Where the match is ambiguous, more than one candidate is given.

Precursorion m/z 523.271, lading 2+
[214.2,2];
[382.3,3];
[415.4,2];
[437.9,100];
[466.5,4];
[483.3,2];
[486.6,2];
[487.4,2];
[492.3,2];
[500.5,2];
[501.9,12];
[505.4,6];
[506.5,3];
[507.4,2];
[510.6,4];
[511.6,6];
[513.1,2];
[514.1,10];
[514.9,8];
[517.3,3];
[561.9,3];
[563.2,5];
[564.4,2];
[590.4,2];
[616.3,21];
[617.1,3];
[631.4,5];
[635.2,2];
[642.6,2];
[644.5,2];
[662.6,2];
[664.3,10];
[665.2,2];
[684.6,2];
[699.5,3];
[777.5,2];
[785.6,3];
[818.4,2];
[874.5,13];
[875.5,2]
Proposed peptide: GNPITADMVK, 99%
Formula: C44H76N12O15S | Monoisotopic mass: 1044.5274 Da | Share of listed intensity explained: 57% | Measured neutral mass: 1044.527 Da
Peak identities: y8(2+) at 437.9; y8 at 874.5; y6 at 664.3; precursor-H2O(2+) at 514.1; y5 at 563.2; b4 at 382.3; b5 at 483.3; y4 at 492.3; y8 13C at 875.5; y6 13C at 665.2; y7 at 777.5

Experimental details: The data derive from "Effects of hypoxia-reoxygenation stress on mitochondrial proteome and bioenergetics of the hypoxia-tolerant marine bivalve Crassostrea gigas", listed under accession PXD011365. In terms of species, the sample is from Magallana gigas. Conditions of this sample: material: gill mitochondria; extract: phosphoprotein-enriched mitochondrial proteins. Digestion of the proteins employed trypsin. Fragment masses are of low resolution, good to about 0.5 m/z.